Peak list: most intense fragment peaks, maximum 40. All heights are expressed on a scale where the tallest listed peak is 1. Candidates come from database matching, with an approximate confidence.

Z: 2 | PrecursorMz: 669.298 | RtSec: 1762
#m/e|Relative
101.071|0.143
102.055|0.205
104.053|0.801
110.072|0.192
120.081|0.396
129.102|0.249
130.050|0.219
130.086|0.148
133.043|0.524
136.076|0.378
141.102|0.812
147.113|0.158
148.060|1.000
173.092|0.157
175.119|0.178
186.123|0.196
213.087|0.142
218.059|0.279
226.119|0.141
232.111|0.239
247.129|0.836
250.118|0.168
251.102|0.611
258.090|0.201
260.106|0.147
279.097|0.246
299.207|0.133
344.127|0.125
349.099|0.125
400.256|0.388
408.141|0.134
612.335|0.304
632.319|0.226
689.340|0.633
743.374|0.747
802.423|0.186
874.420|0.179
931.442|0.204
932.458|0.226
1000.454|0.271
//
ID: K(cam)ITPDMMGC(cam)VE
Est. probability: 65%
Lower-ranked matches: (cam)-KITPDMMGC(cam)VE (25%)
The doubt is over which residue is modified.
Interpreted peaks (first sequence): y1 (148.06) | y2 (247.13) | imm M (104.05) | b6 (743.37) | imm C(cam) (133.04) | b3 (400.26) | b5 (612.34) | y1-H2O (130.05) | imm E (102.06) | b8 (931.44) | b7 (874.42) | b2 (299.21) | MGC(cam) internal (349.10) | PDM internal (344.13)

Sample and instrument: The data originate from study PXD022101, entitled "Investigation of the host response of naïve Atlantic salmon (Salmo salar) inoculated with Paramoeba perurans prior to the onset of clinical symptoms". The biological source of the sample is Salmo salar. The sample: material: blood serum. Proteolytic enzyme: trypsin. Instrument: Q Exactive; fragmentation: HCD.